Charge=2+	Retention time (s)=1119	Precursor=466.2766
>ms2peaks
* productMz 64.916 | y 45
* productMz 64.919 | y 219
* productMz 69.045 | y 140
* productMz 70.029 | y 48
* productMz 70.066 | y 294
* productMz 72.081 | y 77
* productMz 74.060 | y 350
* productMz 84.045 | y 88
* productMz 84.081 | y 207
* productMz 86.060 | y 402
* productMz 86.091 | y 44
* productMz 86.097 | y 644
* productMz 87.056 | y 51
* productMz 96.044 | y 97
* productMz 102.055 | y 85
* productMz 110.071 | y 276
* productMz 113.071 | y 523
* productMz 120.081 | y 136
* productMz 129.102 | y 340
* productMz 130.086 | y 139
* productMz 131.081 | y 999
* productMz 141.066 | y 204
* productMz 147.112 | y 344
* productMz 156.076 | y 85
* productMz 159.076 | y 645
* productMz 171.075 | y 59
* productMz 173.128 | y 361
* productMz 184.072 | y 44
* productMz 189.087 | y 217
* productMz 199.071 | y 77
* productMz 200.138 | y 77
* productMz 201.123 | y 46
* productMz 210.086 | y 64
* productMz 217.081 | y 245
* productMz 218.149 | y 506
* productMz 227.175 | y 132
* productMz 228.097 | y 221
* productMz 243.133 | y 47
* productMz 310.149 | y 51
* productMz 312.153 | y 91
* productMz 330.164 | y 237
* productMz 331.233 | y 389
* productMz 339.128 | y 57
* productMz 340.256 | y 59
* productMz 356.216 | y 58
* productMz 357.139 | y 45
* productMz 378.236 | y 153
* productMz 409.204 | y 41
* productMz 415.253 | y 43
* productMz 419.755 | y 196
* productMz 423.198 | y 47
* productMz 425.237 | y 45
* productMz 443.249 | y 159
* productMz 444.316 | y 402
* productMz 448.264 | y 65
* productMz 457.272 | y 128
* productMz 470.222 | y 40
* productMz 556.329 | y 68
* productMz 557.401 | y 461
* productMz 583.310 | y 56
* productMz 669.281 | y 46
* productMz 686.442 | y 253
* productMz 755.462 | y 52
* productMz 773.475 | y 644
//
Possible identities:
#1 GTSELLLAK	firm
Mods: none
Elemental formula: C41H74N10O14
Monoisotopic mass: 930.5386 Da
Precursor error: +0.1 ppm
Explained intensity: 71%
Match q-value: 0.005
Neutral mass: 930.539 Da
Residues whose order the peaks leave open: G1-T2
Peak labels: 131.081: a2, 159.076: b2, 86.097: imm(L/I), 773.475: y7, 218.149: y2, 557.401: y5, 444.316: y4, 331.233: y3, 74.060: imm(T), 147.112: y1, 129.102: y1-H2O, 686.442: y6, 217.081: SE internal, 330.164: SEL internal, 228.097: b3-H2O, 189.087: TS internal, 84.081: imm(K-NH3), 141.066: b2-H2O, 443.249: SELL internal, 378.236: y7-H2O 2+, 130.086: y1-NH3, 227.175: LL internal, 457.272: precursor-H2O 2+, 312.153: SEL-H2O internal, 84.045: imm(E-H2O), 102.055: imm(E), 200.138: y2-H2O, 199.071: SE-H2O internal, 171.075: TS-H2O internal, 340.256: LLL internal, 356.216: ELL internal, 583.310: b6-H2O, 755.462: y7-H2O, 243.133: EL internal, 201.123: y2-NH3, 357.139: b4-H2O, 470.222: b5-H2O

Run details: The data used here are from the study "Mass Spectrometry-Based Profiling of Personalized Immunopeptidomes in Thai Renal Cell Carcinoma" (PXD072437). organism=Homo sapiens. Sample details: material: kidney tumour tissue; clinical group: renal cell carcinoma; extract: HLA class I immunopeptides (W6/32 immunoprecipitation); fraction: 2. No digest: the peptides were measured without adding a protease. Data were collected on Q Exactive HF.